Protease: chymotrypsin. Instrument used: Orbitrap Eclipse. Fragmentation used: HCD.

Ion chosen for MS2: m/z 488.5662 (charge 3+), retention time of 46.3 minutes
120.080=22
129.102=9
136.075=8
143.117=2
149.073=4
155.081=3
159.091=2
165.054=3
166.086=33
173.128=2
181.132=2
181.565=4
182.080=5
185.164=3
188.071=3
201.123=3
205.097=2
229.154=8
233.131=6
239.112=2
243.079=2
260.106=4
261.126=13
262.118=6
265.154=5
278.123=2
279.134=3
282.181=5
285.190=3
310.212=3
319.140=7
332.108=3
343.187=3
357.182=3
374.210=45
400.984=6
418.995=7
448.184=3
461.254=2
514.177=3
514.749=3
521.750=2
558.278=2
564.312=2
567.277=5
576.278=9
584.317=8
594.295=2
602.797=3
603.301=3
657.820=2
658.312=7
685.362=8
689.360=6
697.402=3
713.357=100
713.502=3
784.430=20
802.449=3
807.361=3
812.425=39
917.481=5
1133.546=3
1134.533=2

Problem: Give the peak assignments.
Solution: imm(Y) (136.075), y1 (182.080), b2-NH3 (243.079), b2 (260.106), y2 (319.140), y3 (448.184), y8-H2O^2+ (514.749), y9^2+ (567.277), y4 (576.278), y10^2+ (602.797), y10^2+ isotope (603.301), y11-H2O^2+ (657.820), y11-NH3^2+ (658.312), y5 (689.360), y6-H2O (784.430), y6 (802.449), y7 (917.481), y9 (1133.546)

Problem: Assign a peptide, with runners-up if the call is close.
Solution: MQASEDLLKEHY
Estimated confidence: confident
Other possibilities: n/a